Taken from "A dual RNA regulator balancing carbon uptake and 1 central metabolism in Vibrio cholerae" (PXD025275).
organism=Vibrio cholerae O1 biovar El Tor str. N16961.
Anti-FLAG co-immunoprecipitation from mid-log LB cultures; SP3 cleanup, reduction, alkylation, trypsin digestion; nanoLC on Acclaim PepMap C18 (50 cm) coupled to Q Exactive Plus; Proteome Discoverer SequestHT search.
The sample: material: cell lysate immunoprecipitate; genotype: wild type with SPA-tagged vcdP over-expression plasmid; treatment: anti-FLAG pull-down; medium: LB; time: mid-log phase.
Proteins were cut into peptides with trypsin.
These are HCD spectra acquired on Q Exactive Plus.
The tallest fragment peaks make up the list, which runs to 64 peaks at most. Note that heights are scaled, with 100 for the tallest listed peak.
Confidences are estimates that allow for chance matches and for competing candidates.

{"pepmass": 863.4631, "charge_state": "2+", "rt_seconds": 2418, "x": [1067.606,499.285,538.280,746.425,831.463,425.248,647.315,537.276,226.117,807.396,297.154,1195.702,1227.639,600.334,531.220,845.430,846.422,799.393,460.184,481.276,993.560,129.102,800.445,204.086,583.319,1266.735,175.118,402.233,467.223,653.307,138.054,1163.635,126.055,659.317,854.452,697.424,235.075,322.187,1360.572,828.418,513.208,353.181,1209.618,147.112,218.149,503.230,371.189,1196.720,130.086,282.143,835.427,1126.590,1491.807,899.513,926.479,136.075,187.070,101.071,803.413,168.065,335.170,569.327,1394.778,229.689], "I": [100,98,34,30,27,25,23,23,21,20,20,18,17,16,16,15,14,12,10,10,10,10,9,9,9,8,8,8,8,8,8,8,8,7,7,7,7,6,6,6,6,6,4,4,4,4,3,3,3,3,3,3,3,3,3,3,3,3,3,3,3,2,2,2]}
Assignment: M(ox)SPQAKPAVSITPPSAK
Certainty: confident
Elemental formula: C75H128N20O24S
Monoisotopic mass: 1724.9131 Da
Precursor mass error: -0.8 ppm
Organism: Vibrio cholerae
Explained peaks: 147.112 = y1+ +K, 218.149 = y2+ +A, 402.233 = y4+ +PS, 499.285 = y5+ +P, 600.334 = y6+ +T, 800.445 = y8+ +SI, 899.513 = y9+ +V, 1067.606 = y11+ +PA, 1195.702 = y12+ +K, 1266.735 = y13+ +A, 1394.778 = y14+ +Q, 746.425 = y15++ +P, 235.075 = b2+ +M(ox)S, 460.184 = b4+ +PQ, 531.220 = b5+ +A, 659.317 = b6+ +K, 926.479 = b9+ +PAV, 1126.590 = b11+ +SI, 1227.639 = b12+ +T, 129.102 = y1-H2O+, 130.086 = y1-NH3+, 481.276 = y5-H2O+, 467.223 = b5-CH4SO+, 513.208 = b5-H2O+, 1163.635 = b12-CH4SO+, 1209.618 = b12-H2O+, 831.463 = prec-CH4SO++, 854.452 = prec-H2O++, 226.117 = internal PQ, 282.143 = internal PPS, 297.154 = internal PQA, 353.181 = internal PPSA, 425.248 = internal PQAK, 569.327 = internal PAVSIT, 101.071 = imm Q